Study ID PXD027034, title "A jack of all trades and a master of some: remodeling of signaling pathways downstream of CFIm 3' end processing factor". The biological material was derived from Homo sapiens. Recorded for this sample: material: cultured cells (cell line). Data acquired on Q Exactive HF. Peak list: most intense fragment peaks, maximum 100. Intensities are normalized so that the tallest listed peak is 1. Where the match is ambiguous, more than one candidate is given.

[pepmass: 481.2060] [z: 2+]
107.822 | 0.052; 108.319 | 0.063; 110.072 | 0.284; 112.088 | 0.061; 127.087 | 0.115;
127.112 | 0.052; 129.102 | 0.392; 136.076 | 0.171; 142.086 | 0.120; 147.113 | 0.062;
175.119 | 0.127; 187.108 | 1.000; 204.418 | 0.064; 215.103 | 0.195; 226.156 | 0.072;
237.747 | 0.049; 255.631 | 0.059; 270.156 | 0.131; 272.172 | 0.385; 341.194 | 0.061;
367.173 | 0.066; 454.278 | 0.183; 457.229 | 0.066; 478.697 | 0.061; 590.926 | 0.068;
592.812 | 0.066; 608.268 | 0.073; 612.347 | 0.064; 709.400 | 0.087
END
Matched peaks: no ion series assigned
Best hit: unidentified